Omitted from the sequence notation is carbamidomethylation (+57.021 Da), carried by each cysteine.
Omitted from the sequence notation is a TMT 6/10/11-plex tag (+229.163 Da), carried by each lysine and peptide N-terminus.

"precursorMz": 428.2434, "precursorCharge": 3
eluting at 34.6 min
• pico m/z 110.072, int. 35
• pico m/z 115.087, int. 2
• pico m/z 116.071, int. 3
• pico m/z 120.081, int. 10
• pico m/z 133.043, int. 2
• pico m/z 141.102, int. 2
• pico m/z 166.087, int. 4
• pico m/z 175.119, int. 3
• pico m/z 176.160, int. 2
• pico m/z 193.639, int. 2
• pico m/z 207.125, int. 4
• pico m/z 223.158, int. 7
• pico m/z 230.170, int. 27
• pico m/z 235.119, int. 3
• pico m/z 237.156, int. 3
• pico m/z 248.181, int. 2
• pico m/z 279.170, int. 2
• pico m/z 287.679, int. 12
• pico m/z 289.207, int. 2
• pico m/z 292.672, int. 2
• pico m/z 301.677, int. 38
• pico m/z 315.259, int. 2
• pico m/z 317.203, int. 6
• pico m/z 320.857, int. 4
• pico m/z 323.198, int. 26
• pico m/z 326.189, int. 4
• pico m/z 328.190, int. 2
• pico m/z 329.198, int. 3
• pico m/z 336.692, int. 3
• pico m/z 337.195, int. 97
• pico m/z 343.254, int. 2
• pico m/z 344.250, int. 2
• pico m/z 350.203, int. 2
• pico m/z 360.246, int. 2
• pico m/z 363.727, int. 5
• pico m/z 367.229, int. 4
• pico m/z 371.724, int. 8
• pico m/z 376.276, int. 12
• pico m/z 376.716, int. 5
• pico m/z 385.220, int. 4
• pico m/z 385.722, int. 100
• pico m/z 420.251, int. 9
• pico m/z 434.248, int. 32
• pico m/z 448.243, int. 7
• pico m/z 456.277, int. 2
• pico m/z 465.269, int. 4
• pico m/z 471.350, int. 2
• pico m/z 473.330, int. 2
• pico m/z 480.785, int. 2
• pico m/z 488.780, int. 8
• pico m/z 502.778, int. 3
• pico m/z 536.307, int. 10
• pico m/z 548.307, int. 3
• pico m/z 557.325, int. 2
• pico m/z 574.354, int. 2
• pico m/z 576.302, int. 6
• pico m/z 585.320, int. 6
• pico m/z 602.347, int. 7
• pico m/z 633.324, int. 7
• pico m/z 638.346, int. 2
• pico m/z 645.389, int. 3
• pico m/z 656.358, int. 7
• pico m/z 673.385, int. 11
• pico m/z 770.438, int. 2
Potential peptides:
#1 RSEAPPHIF: 99%
Modified residues: only the fixed ones; Formula: C56[13C]4H92N15[15N]O15; Calculated monoisotopic mass: 1281.7033 Da; Explained intensity: 68%; Bond coverage: 8 of 8; Order not shown by the fragments: none
Marked peaks:
110.07  imm(H)
120.08  imm(F)
166.09  y1
193.64  b1(2+)
207.13  int PH-CO
230.17  tag ion
235.12  int PH
237.16  b2(2+)
279.17  y2
292.67  b3-H2O(2+)
301.68  b3(2+)
328.19  b4-H2O(2+)
337.20  b4(2+)
376.72  b5-H2O(2+)
385.72  b5(2+)
434.25  b6(2+)
456.28  b2-NH3
502.78  b7(2+)
574.35  a3
585.32  b3-NH3
602.35  b3
645.39  a4
656.36  b4-NH3
673.39  b4
770.44  b5

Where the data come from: Organism: Mus musculus. For digestion, trypsin was used. The experiment used Q Exactive HF as its mass spectrometer.